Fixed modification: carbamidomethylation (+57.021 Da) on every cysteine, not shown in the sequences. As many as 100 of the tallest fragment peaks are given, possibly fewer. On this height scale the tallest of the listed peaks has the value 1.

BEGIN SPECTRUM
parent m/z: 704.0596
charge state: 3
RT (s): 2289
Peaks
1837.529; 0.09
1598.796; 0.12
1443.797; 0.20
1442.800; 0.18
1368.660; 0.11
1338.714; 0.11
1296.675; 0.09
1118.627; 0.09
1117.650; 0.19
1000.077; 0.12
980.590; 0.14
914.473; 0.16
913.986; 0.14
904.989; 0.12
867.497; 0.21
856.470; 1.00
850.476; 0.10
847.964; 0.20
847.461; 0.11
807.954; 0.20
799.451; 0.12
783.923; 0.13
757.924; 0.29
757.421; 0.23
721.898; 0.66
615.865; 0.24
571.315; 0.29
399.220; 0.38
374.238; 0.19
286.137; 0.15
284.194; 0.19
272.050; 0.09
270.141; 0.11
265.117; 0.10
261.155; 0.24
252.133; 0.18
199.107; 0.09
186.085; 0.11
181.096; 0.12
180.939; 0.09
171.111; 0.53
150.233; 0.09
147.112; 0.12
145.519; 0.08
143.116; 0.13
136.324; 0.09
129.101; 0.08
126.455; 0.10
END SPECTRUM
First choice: LGLDPTAPDIHLGHTVVLNK - 0.99
Formula: C95H156N26O28 | Calculated monoisotopic mass: 2109.1582 Da | Error: -0.6 ppm | Share of listed intensity explained: 76% | Bonds covered: 13 of 19 | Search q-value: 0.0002 | Precursor neutral mass: 2109.157 Da
Labelled peaks:
mz,ion
147.112,y1 +K
261.155,y2 +N
374.238,y3 +L
867.497,y8
980.590,y9 +L
1117.650,y10 +H
615.865,y11(2+) +I
1442.800,y13 +PD
721.898,y13(2+)
757.421,y14(2+) +A
807.954,y15(2+) +T
856.470,y16(2+) +P
913.986,y17(2+) +D
171.111,b2 +LG
284.194,b3 +L
399.220,b4 +D
129.101,y1-18
850.476,y8-17
847.461,y16-18(2+)
847.964,y16-17(2+)
904.989,y17-18(2+)
143.116,a2
181.096,int. PT-18
199.107,int. PT
252.133,int. PTA-18
270.141,int. PTA
286.137,int. GLD
757.924,y14(2+) iso1
1443.797,y13 iso1

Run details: The protein sample was treated with trypsin for digestion. The instrument was Orbitrap Exploris 480, and the fragmentation method was HCD.